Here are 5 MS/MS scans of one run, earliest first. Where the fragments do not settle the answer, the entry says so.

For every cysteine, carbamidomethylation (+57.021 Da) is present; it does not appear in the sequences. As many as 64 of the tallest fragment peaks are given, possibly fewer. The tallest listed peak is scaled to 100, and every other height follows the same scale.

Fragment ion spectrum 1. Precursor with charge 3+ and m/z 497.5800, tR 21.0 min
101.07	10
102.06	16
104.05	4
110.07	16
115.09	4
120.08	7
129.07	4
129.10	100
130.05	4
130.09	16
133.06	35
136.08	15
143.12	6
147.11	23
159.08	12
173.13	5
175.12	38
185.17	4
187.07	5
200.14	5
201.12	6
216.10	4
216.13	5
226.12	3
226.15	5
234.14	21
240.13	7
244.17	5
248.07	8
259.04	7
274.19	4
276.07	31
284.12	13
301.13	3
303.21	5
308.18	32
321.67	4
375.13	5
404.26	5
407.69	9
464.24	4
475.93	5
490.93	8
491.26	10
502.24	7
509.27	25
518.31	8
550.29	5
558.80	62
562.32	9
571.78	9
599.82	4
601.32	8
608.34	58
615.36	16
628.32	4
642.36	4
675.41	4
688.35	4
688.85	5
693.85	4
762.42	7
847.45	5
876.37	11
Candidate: DCVVMRDPNTKR (0.99)
Assigned peaks: 558.80 -> y9^2, 608.34 -> y10^2, 175.12 -> y1, 308.18 -> y5^2, 276.07 -> b2, 509.27 -> y8^2, 615.36 -> y5, 876.37 -> b7, 518.31 -> y4, 248.07 -> a2, 502.24 -> VMRD internal, 550.29 -> y9-NH3^2, 303.21 -> y2, 375.13 -> b3, 404.26 -> y3, 688.85 -> y11^2 M+1, 216.10 -> NT internal, 599.82 -> y10-NH3^2, 688.35 -> y11^2, 104.05 -> immonium M

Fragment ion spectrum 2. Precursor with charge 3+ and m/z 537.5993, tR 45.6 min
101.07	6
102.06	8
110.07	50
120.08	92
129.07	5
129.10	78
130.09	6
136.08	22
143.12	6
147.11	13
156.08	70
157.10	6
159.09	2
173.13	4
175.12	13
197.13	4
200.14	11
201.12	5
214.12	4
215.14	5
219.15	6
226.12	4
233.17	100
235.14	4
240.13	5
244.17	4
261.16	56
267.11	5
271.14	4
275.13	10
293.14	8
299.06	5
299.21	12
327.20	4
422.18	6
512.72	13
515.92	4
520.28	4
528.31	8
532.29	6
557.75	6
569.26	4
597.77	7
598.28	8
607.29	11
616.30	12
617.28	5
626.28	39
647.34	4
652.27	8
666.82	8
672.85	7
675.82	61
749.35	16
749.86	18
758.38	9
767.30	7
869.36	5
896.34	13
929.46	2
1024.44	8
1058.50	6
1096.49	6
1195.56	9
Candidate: LFVGGIKEDTEEHH (0.50); or IFVGGIKEDTEEHH (0.50)
Assigned peaks for the leading candidate: 233.17 -> a2, 120.08 -> immonium F, 129.10 -> VG-CO internal, 156.08 -> y1, 675.82 -> y12^2, 261.16 -> b2, 110.07 -> immonium H, 626.28 -> y11^2, 749.86 -> y13^2 M+1, 749.35 -> y13^2, 512.72 -> y8^2, 896.34 -> y7, 299.21 -> GIK internal, 275.13 -> y2-H2O, 666.82 -> y12-H2O^2, 293.14 -> y2, 102.06 -> immonium E, 652.27 -> y5, 598.28 -> y10^2 M+1, 1024.44 -> y8, 767.30 -> y6, 597.77 -> y10^2, 157.10 -> VG internal, 422.18 -> y3, 617.28 -> y11-H2O^2, 267.11 -> y4-H2O^2, 327.20 -> VGGI internal, 214.12 -> VGG internal, 569.26 -> y9^2

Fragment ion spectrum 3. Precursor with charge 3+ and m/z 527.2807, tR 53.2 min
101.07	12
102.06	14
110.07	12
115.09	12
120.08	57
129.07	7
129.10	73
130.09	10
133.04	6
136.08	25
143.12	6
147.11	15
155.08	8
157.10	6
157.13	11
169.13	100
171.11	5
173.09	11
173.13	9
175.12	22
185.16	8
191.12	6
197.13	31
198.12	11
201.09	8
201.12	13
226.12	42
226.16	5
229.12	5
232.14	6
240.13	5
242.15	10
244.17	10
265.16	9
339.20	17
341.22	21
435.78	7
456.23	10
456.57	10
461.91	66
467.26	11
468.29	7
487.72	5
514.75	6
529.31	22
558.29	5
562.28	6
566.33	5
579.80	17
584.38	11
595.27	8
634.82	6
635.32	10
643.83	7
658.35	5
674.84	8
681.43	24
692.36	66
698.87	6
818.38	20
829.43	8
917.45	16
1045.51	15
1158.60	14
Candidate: PVPQLQVCEPKER (0.99)
Protein: Apoptotic chromatin condensation inducer in the nucleus (ACIN1, Q9UKV3); Position in protein: 684-696
Assigned peaks: 169.13 -> a2, 692.36 -> y11^2, 461.91 -> y11^3, 197.13 -> b2, 175.12 -> y1, 529.31 -> y4, 341.22 -> LQV internal, 818.38 -> y6, 579.80 -> y9^2, 339.20 -> PQL internal, 917.45 -> y7, 1045.51 -> y8, 1158.60 -> y9, 102.06 -> immonium E, 101.07 -> immonium Q, 467.26 -> PQLQ internal, 635.32 -> y10-NH3^2, 265.16 -> y4^2, 643.83 -> y10^2, 514.75 -> y8-NH3^2, 634.82 -> y10-H2O^2, 133.04 -> immonium C(cam), 566.33 -> PQLQV internal, 658.35 -> y5

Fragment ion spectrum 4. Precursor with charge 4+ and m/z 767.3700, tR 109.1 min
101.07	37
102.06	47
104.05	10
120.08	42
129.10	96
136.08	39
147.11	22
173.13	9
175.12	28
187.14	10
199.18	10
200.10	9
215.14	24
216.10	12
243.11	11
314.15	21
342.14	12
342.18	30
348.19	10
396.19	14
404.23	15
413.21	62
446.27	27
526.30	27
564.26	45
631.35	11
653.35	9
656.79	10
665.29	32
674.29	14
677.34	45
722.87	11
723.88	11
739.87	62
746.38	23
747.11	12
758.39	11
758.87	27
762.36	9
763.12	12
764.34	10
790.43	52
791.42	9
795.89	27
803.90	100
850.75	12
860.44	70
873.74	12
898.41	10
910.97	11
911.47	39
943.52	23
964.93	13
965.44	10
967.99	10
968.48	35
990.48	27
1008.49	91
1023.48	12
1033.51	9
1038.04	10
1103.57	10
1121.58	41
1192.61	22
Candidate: EM[Oxidation]LQREEAENTLQSFRQDVDNASLAR (0.90)
Protein: Vimentin (VIM, P08670); Position in protein: 192-217
Assigned peaks: 803.90 -> y14^2, 860.44 -> y15^2, 739.87 -> y13^2, 102.06 -> a1, 120.08 -> immonium F, 101.07 -> immonium Q, 665.29 -> b11-H2O^2, 175.12 -> y1, 446.27 -> y4, 746.38 -> y7, 674.29 -> b11^2, 763.12 -> prec-NH3^4, 910.97 -> y16^2, 631.35 -> y6, 104.05 -> immonium M, 967.99 -> y17^2

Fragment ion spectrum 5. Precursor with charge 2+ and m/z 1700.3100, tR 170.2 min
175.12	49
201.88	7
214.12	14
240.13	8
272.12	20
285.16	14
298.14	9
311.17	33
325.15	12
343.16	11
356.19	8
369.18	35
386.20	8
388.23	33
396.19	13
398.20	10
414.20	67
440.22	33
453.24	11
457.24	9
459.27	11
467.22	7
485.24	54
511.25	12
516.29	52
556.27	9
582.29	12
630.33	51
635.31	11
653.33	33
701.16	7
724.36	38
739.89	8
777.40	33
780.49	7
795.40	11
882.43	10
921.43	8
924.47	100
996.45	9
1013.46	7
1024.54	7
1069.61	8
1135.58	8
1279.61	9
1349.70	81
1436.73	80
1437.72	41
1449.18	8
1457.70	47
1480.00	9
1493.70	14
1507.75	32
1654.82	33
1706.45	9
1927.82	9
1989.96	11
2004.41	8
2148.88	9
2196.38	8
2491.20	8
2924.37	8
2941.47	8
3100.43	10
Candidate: AEAAAAPAAASGPN[Deamidated]QMSFTFASPTQVFFNGANVR (0.55); or AEAAAAPAAASGPNQ[Deamidated]MSFTFASPTQVFFNGANVR (0.35); or AEAAAAPAAASGPNQMSFTFASPTQVFFNGANVR selected as M+1 (0.10)
Protein: ATP synthase F(1) complex subunit delta, mitochondrial (ATP5F1D, P30049); Position in protein: 23-56
Assigned peaks for the leading candidate: 924.47 -> y8, 1349.70 -> y12, 1436.73 -> y13, 414.20 -> b5, 485.24 -> b6, 516.29 -> y5, 630.33 -> y6, 175.12 -> y1, 724.36 -> b9, 777.40 -> y7, 1654.82 -> y15, 311.17 -> AAAP internal, 388.23 -> y3, 653.33 -> b8, 1507.75 -> y14, 272.12 -> b3, 1493.70 -> y29^2, 214.12 -> NV internal, 285.16 -> ANV internal, 396.19 -> b5-H2O, 582.29 -> b7, 325.15 -> b4-H2O, 795.40 -> b10, 635.31 -> b8-H2O, 343.16 -> b4, 1989.96 -> y18, 459.27 -> y4, 398.20 -> PAAAS internal, 882.43 -> b11, 457.24 -> a6, 1449.18 -> y28-H2O^2, 921.43 -> b12-H2O, 240.13 -> AAP internal, 386.20 -> a5, 467.22 -> b6-H2O

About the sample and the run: The sample comes from Homo sapiens. Conditions of this sample: strain: K562; material: nuclear fraction; extract: total protein; method: nanoLC-MS/MS Q Exactive Plus, data-dependent. Precursors were fragmented using HCD.